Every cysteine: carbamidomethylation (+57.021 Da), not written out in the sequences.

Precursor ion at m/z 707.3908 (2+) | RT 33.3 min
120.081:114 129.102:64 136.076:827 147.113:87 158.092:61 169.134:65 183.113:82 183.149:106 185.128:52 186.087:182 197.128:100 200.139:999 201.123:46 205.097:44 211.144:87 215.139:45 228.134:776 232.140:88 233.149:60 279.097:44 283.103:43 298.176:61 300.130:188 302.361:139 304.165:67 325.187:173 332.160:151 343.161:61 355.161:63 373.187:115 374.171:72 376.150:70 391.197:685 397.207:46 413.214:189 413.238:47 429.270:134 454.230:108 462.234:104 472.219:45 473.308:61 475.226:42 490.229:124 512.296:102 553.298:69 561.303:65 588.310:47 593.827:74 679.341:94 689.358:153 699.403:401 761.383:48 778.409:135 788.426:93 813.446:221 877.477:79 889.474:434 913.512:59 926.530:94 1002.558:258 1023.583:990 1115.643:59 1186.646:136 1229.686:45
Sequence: NLYPLNPEQVVK
Reliability: 99%
Alternatives: none close
PTMs: none
Monoisotopic mass: 1412.7664 Da
Mass error: +0.5 ppm
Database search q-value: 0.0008
Fragment ions:
129.102	y1-H2O
136.076	immonium Y
147.113	y1
183.149	int(PL-CO)
200.139	a2
211.144	int(PL)
228.134	b2
325.187	int(PLN)
355.161	int(PEQ)
373.187	b3-H2O
374.171	b3-NH3
391.197	b3
454.230	int(LNPE)
473.308	y4
512.296	y9++
553.298	int(PEQVV)
593.827	y10++
679.341	int(PLNPEQ)
699.403	y6
813.446	y7
926.530	y8
1023.583	y9
1186.646	y10

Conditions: This one is from Legionella pneumophila. Proteins were proteolysed with trypsin. Run on Q Exactive, fragmented with HCD.